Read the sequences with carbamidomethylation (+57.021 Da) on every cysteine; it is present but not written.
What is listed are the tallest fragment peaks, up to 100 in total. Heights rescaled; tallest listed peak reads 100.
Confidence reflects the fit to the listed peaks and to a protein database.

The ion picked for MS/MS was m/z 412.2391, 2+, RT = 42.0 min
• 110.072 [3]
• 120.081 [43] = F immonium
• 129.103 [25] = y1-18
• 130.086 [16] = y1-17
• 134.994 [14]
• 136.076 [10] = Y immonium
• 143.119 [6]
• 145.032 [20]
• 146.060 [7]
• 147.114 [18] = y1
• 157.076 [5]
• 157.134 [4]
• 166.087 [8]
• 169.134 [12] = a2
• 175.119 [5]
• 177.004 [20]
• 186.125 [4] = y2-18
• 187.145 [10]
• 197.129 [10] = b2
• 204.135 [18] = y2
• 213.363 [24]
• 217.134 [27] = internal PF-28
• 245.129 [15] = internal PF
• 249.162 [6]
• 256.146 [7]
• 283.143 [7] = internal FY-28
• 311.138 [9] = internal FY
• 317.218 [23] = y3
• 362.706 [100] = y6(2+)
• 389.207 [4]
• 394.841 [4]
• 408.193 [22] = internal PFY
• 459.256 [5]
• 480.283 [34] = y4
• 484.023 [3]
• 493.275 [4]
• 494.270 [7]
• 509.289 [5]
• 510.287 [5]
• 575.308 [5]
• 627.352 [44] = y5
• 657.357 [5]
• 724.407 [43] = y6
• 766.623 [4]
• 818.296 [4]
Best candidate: VPFYLGK
Posterior probability: 99%
Modified residues: none
Elemental formula: C42H62N8O9
Error: -0.4 ppm
Cleavages seen: 6 of 6
Source protein: Heterogeneous nuclear ribonucleoprotein U (hnrnpub, Q5RHQ7)
Location: 476-482
Organism: Danio rerio
Observed mass: 822.464 Da
Order taken from the database: none

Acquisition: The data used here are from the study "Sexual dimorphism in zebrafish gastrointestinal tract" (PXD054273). This sample is of Danio rerio origin. Sample details: material: gastrointestinal tract. The proteins were cleaved with trypsin. MS instrument: Q Exactive HF | fragmentation: HCD.